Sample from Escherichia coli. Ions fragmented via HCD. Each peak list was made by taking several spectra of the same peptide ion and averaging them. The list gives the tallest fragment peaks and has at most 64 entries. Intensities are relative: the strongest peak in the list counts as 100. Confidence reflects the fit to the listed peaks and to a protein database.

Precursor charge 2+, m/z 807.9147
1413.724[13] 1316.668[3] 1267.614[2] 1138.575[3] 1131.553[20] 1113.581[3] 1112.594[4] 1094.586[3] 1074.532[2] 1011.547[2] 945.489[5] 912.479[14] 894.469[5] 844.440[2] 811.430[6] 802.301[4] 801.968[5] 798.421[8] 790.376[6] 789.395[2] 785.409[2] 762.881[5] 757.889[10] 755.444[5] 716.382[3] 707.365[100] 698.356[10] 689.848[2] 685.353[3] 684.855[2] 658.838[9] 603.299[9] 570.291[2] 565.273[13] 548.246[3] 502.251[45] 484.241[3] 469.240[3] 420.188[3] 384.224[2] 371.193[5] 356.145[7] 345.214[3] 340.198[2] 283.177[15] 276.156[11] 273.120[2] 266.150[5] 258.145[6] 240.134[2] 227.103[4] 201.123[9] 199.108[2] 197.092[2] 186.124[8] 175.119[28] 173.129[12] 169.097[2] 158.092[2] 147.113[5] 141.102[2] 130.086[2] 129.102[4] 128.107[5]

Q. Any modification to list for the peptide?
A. Yes, as follows: carboxymethylation on K4.

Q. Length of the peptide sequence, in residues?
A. It contains 14 residues.

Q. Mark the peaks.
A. {"147.113": "y1 +K", "276.156": "y2 +E", "502.251": "y4 +PE", "603.299": "y5 +T", "716.382": "y6 +L", "844.440": "y7 +Q", "945.489": "y8 +T", "1074.532": "y9 +E", "1131.553": "y10 +G", "201.123": "b2 +VT", "1113.581": "b10", "129.102": "y1-H2O", "130.086": "y1-NH3", "258.145": "y2-H2O", "484.241": "y4-H2O", "173.129": "a2", "356.145": "int. PEE"}

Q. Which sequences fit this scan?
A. {"VTPK[Carboxymethyl]GETQLTPEEK": "99%"}

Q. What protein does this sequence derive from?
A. DNA-directed RNA polymerase subunit beta (rpoB, P0A8V2), residues 887 to 900.

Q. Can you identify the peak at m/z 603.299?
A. Identity of m/z 603.299: y5 - the last 5 residues (TPEEK), charge 1+.

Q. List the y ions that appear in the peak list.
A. y1, y2, y4, y5, y6, y7, y8, y9 and y10.